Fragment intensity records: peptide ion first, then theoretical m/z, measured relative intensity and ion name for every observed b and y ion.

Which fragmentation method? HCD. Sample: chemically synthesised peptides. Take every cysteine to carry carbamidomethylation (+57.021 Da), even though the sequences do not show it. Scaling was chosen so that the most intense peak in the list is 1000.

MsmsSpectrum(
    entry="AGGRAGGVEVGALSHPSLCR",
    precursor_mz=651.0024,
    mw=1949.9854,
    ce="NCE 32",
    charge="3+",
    peak_list=[(175.119, 51, "y1"), (316.663, 51, "y5^2+"), (378.193, 51, "b9^2+"), (385.192, 128, "y6^2+"), (427.728, 51, "b10^2+"), (428.708, 77, "y7^2+"), (456.238, 179, "b11^2+"), (485.250, 51, "y8^2+"), (491.757, 128, "b12^2+"), (520.769, 26, "y9^2+"), (535.266, 77, "y4"), (548.299, 26, "b13^2+"), (549.280, 51, "y10^2+"), (591.815, 26, "b14^2+"), (598.814, 51, "y11^2+"), (626.337, 77, "b8"), (632.318, 1000, "y5"), (660.344, 77, "b15^2+"), (752.387, 26, "b17^2+"), (755.379, 231, "b9"), (769.377, 179, "y6"), (805.409, 26, "y16^2+"), (854.448, 77, "b10"), (856.409, 308, "y7"), (911.469, 77, "b11"), (969.493, 77, "y8"), (982.506, 231, "b12"), (1095.591, 77, "b13"), (1097.552, 103, "y10"), (1182.623, 154, "b14")]
)

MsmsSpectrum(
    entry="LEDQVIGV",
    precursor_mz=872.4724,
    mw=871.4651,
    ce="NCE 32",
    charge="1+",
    peak_list=[(175.108, 20, "y2"), (243.134, 720, "b2"), (288.192, 40, "y3"), (358.161, 430, "b3"), (387.260, 20, "y4"), (486.219, 1000, "b4"), (585.288, 830, "b5"), (698.372, 80, "b6"), (755.393, 40, "b7")]
)

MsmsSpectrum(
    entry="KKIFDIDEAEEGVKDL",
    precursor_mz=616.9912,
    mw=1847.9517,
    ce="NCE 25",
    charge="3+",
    peak_list=[(129.102, 450, "b2^2+"), (132.102, 150, "y1"), (247.129, 280, "y2"), (257.197, 30, "b2"), (316.692, 50, "b5^2+"), (330.682, 60, "y6^2+"), (370.281, 110, "b3"), (373.234, 70, "b6^2+"), (375.224, 630, "y3"), (395.203, 80, "y7^2+"), (430.747, 420, "b7^2+"), (474.292, 110, "y4"), (495.269, 360, "b8^2+"), (517.350, 60, "b4"), (530.787, 610, "b9^2+"), (531.314, 900, "y5"), (595.309, 700, "b10^2+"), (632.377, 200, "b5"), (659.830, 560, "b11^2+"), (660.356, 1000, "y6"), (688.341, 210, "b12^2+"), (737.875, 290, "b13^2+"), (745.461, 210, "b6"), (789.399, 610, "y7"), (801.922, 180, "b14^2+"), (859.436, 450, "b15^2+"), (860.436, 690, "y8"), (989.530, 300, "b8"), (1060.567, 230, "b9"), (1104.505, 120, "y10"), (1189.610, 90, "b10")]
)

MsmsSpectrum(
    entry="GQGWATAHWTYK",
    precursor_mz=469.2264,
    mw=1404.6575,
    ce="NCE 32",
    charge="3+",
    peak_list=[(147.113, 600, "y1"), (186.087, 1000, "b2"), (243.109, 125, "b3"), (310.176, 325, "y2"), (367.685, 375, "y5^2+"), (403.203, 337, "y6^2+"), (411.224, 363, "y3"), (453.727, 600, "y7^2+"), (489.246, 938, "y8^2+"), (582.285, 125, "y9^2+"), (597.303, 913, "y4"), (610.796, 600, "y10^2+"), (734.362, 638, "y5"), (805.399, 587, "y6"), (906.447, 700, "y7"), (977.484, 862, "y8")]
)

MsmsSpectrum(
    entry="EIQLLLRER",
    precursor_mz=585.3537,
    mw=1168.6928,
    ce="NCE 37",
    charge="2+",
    peak_list=[(175.119, 1000, "y1"), (243.134, 210, "b2"), (287.177, 20, "y4^2+"), (304.162, 240, "y2"), (343.719, 90, "y5^2+"), (371.193, 580, "b3"), (400.261, 140, "y6^2+"), (460.263, 90, "y3"), (464.290, 540, "y7^2+"), (484.277, 180, "b4"), (520.832, 830, "y8^2+"), (573.347, 230, "y4"), (597.361, 90, "b5"), (686.431, 300, "y5"), (710.445, 10, "b6"), (799.515, 290, "y6"), (866.546, 220, "b7"), (927.573, 270, "y7"), (995.588, 270, "b8")]
)